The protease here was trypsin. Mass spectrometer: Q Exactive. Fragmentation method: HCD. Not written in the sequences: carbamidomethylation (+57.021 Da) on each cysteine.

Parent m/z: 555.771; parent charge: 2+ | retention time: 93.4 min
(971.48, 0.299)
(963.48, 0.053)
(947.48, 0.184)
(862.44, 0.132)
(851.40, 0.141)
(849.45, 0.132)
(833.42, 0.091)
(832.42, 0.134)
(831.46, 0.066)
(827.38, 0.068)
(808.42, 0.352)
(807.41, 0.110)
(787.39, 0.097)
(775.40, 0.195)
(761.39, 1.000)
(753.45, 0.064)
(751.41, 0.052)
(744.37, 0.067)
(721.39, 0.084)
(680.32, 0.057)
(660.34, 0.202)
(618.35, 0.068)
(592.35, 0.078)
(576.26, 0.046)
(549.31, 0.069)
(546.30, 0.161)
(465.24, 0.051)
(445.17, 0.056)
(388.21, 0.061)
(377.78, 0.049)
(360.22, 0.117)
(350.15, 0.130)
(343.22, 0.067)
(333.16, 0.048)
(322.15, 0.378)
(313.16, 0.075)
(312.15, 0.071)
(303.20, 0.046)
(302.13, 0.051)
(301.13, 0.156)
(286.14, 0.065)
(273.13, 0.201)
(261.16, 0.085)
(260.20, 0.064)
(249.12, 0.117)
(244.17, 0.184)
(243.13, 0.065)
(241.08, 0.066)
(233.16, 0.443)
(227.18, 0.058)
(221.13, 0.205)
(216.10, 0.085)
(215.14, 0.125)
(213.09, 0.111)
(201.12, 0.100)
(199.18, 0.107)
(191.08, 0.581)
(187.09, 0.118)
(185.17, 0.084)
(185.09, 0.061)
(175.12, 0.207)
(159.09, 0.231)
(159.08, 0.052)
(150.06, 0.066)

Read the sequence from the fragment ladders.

Precursor neutral mass is 1109.527 Da (m/z 555.771, charge state 2+).

y ladder, read from the C-terminal end, beginning with water plus a proton (19.018):
y(n) 303.20: +284.18 = possibly K + R
y(n) 360.22: +57.02 = G
y(n) 546.30: +186.08 = W
y(n) 660.34: +114.04 = N
y(n) 761.39: +101.05 = T
y(n) 947.48: +186.09 = W
Last y ion to whole peptide (MH+): 163.05 = Y

Combined: YWTNWG[gap 284.18]. These steps give only the mass of each gap.

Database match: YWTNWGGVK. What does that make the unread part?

- GVK: calculated 284.185, observed 284.18
The peptide's calculated mass is 1109.529 Da.

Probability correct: 0.99
Labelled peaks: 303.20 -> y3 +GVK | 360.22 -> y4 +G | 546.30 -> y5 +W | 660.34 -> y6 +N | 761.39 -> y7 +T | 947.48 -> y8 +W | 350.15 -> b2 +YW | 744.37 -> y7-NH3 | 465.24 -> y8-H2O^2+ | 322.15 -> a2 | 301.13 -> WGG internal | 159.09 -> imm. W